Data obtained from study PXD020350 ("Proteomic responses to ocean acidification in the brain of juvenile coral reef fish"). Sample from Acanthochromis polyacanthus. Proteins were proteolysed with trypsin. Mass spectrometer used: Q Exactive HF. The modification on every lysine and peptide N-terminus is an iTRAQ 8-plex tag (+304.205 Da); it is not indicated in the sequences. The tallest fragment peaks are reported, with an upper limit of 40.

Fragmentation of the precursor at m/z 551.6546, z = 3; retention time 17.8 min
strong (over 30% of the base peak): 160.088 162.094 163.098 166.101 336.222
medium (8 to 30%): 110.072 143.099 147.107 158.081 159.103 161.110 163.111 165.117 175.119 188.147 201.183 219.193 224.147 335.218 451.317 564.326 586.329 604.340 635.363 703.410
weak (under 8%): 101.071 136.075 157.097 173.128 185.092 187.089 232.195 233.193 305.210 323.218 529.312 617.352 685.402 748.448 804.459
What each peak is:
mz,ion
175.12,y1
604.34,y6
703.41,y7
804.46,y8
564.33,b3
635.36,b4
748.45,b5
529.31,y5-H2O
586.33,y6-H2O
685.40,y7-H2O
617.35,b4-H2O
305.21,tag ion
Best hit: TSAALTTVGTAISR
Match confidence: 0.99
Alternatives: none
PTMs: only the fixed ones; Chemical formula: C63[13C]7H125N20[15N]O24; Monoisotopic mass: 1651.9412 Da; Precursor mass error: +0.5 ppm; Cleavages seen: 7 of 13; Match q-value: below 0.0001